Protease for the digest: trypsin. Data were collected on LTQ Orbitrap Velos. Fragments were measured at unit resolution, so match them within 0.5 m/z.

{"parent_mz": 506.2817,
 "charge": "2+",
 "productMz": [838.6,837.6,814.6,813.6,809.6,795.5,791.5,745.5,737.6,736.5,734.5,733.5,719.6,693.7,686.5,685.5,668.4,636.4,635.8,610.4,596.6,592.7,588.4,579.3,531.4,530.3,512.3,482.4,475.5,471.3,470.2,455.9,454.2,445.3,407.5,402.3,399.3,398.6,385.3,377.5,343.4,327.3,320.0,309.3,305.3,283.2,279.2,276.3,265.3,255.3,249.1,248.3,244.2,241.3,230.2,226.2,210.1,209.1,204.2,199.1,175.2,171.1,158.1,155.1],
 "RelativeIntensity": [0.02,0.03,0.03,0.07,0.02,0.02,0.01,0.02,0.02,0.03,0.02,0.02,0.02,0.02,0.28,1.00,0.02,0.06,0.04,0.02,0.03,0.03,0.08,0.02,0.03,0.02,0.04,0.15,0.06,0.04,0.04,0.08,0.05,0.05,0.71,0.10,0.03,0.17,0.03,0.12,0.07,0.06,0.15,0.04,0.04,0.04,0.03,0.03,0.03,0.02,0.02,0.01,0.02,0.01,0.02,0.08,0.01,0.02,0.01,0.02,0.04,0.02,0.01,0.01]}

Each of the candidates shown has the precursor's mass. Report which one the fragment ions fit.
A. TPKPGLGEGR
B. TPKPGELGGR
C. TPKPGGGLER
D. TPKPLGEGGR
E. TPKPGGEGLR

B, that is, TPKPGELGGR.

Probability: 0.99
Marked peaks:
- 175.2: y1
- 402.3: y4
- 531.4: y5
- 588.4: y6
- 685.5: y7
- 813.6: y8
- 407.5: y8++
- 455.9: y9++
- 327.3: b3
- 610.4: b6
- 837.6: b9
- 385.3: y4-NH3
- 398.6: y8-H2O++
- 309.3: b3-H2O
- 171.1: a2
- 686.5: y7 iso1
- 814.6: y8 iso1
- 838.6: b9 iso1